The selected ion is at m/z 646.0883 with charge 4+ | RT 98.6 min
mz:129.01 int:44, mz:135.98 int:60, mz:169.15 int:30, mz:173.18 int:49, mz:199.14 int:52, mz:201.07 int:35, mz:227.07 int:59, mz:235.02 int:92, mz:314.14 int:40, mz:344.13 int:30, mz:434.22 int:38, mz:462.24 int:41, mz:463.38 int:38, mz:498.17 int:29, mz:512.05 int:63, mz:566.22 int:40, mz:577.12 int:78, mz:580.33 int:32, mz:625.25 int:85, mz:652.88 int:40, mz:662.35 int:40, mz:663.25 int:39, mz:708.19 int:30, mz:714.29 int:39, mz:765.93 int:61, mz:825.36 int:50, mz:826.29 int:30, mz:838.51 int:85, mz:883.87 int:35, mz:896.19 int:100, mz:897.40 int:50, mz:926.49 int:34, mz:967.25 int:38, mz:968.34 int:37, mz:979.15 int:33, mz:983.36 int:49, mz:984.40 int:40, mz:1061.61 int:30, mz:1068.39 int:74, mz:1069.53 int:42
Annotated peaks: y3 +MRK (434.22); y5 +VE (662.35); y6 +Y (825.36); y7 +A (896.19); y8 +A (967.25); y9 +T (1068.39); y13²⁺ (765.93); y17²⁺ (979.15); b3 +SKQ (344.13); b5 +PA (512.05); b6 +I (625.25); y1-H2O (129.01); imm Y (135.98); y6+i (826.29); y9+i (1069.53)
Peptide: SKQPAIPESLADYLTAAYVEMRK
Reliability: high, 99%
Could also be: -
Modified residues: none | Chemical formula: C115H185N29O36S | Matched intensity: 41% | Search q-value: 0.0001 | Order taken from the database: S1-Q3, P4-A5, P7-L10, A11-L14, V19-E20, M21-K23

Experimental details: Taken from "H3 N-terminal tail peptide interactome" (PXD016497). Sample origin: Xenopus laevis. Conditions of this sample: material: egg extract; extract: biotinylated H3.3 N-terminal tail peptide pull-down, streptavidin beads. The digest was prepared with trypsin. Peptides were fragmented with HCD and the spectra were recorded on Orbitrap Fusion. Fragment masses are of low resolution, good to about 0.5 m/z.